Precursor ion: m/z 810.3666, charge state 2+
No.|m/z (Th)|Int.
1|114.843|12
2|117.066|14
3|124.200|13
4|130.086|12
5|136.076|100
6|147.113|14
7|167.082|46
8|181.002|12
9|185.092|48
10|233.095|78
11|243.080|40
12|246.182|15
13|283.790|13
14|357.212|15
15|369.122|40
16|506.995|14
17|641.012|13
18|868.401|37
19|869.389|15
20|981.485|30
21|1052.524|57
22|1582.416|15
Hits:
1) EMGSYALDNYTEVK - 0.90
Mods: none
Chemical formula: C70H106N16O26S
Monoisotopic mass: 1618.7185 Da
Mass error: +0.1 ppm
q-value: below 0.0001
Labelled peaks: [(130.086, "y1-NH3"), (136.076, "Y immonium"), (147.113, "y1"), (233.095, "a2"), (243.080, "b2-H2O"), (246.182, "y2"), (357.212, "y3-H2O"), (868.401, "y7"), (981.485, "y8"), (1052.524, "y9")]

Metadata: Derived from Bacillus subtilis subsp. subtilis str. 168. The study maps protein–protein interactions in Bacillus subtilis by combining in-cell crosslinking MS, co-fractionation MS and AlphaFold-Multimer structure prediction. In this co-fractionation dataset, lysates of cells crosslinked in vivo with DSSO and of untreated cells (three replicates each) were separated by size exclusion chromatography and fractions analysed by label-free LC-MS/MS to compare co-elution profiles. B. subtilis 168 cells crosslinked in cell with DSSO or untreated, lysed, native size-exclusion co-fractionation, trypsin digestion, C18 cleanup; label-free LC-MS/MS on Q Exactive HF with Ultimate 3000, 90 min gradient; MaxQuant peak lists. Recorded for this sample: strain: 168. Proteins were cut into peptides with trypsin.